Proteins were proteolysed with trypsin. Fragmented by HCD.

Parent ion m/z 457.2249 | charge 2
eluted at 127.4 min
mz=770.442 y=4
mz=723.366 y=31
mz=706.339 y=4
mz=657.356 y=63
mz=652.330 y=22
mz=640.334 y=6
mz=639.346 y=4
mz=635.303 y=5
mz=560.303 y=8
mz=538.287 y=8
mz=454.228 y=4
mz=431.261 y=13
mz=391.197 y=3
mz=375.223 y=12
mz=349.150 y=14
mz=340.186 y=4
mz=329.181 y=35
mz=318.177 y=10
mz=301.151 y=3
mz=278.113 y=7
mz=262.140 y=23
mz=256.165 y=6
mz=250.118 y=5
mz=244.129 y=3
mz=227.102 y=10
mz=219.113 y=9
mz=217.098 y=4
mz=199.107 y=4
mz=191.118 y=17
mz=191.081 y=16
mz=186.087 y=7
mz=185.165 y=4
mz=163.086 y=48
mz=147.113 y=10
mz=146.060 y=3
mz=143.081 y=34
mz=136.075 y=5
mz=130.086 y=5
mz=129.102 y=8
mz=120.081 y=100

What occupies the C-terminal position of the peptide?
Lysine, K.

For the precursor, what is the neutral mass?
Computed: 912.435 Da. Method: (m/z − 1.00728) × 2.

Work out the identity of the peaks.
m/z 147.113: y1
m/z 262.140: y2
m/z 375.223: y3
m/z 538.287: y4
m/z 652.330: y5
m/z 723.366: y6
m/z 191.081: b1
m/z 129.102: y1-H2O
m/z 130.086: y1-NH3
m/z 244.129: y2-H2O
m/z 635.303: y5-NH3
m/z 706.339: y6-NH3
m/z 163.086: a1
m/z 186.087: int AN
m/z 250.118: int NY-CO
m/z 278.113: int NY
m/z 349.150: int ANY
m/z 391.197: int NYI
m/z 120.081: imm(F)
m/z 136.075: imm(Y)

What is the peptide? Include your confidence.
1. [Carbamyl]-FANYIDK, strong, 90%

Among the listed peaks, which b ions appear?
b1.

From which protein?
Vimentin (VIM, P08670), residues 114 to 120.

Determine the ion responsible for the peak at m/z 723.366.
The ion observed at m/z 723.366 is y6. It represents the last 6 residues (ANYIDK), charge 1+.